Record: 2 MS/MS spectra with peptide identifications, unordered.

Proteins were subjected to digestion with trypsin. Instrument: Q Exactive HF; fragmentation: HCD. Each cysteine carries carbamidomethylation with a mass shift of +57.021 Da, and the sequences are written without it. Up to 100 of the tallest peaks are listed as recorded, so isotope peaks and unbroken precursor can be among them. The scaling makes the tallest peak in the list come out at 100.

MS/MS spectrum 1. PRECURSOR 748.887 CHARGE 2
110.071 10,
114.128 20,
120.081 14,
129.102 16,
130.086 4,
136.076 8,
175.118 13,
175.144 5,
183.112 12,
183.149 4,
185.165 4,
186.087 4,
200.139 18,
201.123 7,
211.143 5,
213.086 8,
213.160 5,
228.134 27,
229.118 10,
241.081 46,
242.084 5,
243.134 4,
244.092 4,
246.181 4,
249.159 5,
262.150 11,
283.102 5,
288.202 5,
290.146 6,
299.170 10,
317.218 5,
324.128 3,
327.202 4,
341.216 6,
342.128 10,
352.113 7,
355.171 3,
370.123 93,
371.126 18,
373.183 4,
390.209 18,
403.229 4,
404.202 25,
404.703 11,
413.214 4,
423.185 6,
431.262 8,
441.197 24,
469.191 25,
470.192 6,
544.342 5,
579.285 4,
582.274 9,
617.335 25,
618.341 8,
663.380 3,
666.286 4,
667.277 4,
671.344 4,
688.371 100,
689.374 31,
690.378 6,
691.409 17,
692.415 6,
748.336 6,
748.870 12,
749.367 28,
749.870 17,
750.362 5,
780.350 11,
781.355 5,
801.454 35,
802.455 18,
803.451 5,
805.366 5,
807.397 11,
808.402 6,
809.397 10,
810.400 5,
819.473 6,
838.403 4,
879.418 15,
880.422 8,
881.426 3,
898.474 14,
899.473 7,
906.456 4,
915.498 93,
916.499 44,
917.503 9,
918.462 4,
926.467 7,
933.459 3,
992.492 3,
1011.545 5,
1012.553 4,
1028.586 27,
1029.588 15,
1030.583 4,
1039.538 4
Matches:
  [Gln->pyro-Glu]-QEEVINIANIQSR | 99%
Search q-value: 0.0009
Stretches of unproven order: Q1-E2, N9-I10
Assignments:
- 175.118: y1+
- 262.150: y2+
- 390.209: y3+
- 617.335: y5+
- 688.371: y6+
- 801.454: y7+
- 915.498: y8+
- 1028.586: y9+
- 241.081: b2+
- 370.123: b3+
- 469.191: b4+
- 582.274: b5+
- 809.397: b7+
- 373.183: y3-NH3+
- 671.344: y6-NH3+
- 898.474: y8-NH3+
- 1011.545: y9-NH3+
- 352.113: b3-H2O+
- 213.086: a2+
- 342.128: a3+
- 441.197: a4+
- 185.165: int. VI-CO
- 186.087: int. AN
- 200.139: int. IN-CO
- 201.123: int. EV-CO
- 213.160: int. VI
- 228.134: int. IN
- 229.118: int. EV
- 299.170: int. NIA
- 327.202: int. VIN
- 341.216: int. INI
- 413.214: int. NIAN
- 242.084: b2+ M+1
- 371.126: b3+ M+1
- 470.192: b4+ M+1
- 618.341: y5+ M+1
- 689.374: y6+ M+1
- 690.378: y6+ M+2
- 802.455: y7+ M+1
- 810.400: b7+ M+1
- 899.473: y8-NH3+ M+1
- 916.499: y8+ M+1
- 917.503: y8+ M+2
- 1012.553: y9-NH3+ M+1
- 1029.588: y9+ M+1
- 1030.583: y9+ M+2

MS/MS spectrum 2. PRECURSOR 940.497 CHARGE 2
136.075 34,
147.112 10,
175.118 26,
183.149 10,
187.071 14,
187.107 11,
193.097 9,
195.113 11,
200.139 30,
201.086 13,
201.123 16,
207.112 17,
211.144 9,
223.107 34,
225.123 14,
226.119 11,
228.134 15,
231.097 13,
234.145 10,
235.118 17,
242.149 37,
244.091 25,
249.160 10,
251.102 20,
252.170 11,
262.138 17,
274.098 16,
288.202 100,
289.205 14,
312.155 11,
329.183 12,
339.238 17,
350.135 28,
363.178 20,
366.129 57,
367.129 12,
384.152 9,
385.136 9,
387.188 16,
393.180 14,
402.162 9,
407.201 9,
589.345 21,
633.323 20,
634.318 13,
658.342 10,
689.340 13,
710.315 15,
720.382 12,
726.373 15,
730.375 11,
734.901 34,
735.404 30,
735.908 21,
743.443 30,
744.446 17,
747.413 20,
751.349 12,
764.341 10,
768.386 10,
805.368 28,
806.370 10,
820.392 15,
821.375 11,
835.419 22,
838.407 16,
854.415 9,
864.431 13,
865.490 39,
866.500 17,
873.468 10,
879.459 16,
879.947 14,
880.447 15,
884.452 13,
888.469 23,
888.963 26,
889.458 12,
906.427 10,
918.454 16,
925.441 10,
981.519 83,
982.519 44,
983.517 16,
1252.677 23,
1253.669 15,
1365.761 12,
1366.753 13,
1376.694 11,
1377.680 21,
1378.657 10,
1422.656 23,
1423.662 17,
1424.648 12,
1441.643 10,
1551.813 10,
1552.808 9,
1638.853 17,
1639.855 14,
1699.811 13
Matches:
  IQSGELSAIPHQLIMDK | 99%
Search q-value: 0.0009
Stretches of unproven order: I1-Q2, G4-E5, S7-I9, Q12-I14
Assignments:
- 147.112: y1+
- 262.138: y2+
- 393.180: y3+
- 747.413: y6+
- 884.452: y7+
- 981.519: y8+
- 1252.677: y11+
- 1365.761: y12+
- 1551.813: y14+
- 1638.853: y15+
- 242.149: b2+
- 329.183: b3+
- 730.375: y6-NH3+
- 225.123: b2-NH3+
- 312.155: b3-NH3+
- 768.386: b8-H2O+
- 982.519: y8+ M+1
- 983.517: y8+ M+2
- 1366.753: y12+ M+1
- 1552.808: y14+ M+1
- 1639.855: y15+ M+1